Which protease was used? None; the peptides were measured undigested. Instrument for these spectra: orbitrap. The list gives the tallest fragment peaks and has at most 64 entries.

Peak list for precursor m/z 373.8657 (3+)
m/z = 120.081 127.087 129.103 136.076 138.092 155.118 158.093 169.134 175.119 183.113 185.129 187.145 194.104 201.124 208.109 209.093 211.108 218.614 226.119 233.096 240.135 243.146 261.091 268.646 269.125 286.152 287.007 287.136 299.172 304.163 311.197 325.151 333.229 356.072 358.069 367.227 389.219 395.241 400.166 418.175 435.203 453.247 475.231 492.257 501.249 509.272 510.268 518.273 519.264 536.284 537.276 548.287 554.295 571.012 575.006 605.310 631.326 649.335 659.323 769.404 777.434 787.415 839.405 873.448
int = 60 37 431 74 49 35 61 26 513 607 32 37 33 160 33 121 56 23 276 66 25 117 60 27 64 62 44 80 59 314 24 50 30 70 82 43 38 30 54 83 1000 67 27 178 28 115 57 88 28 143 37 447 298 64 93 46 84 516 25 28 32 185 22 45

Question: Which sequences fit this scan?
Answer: EVNKTLMER, probability 99%

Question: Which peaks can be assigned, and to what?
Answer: y1-NH3 (158.093); y1 (175.119); a2 (201.124); b2-H2O (211.108); internal ME-CO (233.096); internal NK (243.146); internal ME (261.091); y2-H2O (286.152); y2-NH3 (287.136); y2 (304.163); b3-H2O (325.151); y6++ (389.219); y3-NH3 (418.175); y3 (435.203); b4-H2O (453.247); y4 (548.287); b5-H2O (554.295); y5-H2O (631.326); y5 (649.335); y6 (777.434)

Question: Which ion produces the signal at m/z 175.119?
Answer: The identity of the m/z 175.119 peak is y1: the last residue (R), charge 1+.

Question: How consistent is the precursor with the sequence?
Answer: -0.1 ppm, based on a calculated m/z of 373.8657.

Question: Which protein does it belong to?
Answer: T-complex protein 11-like protein 2 (TCP11L2, Q8N4U5), residues 399 to 407.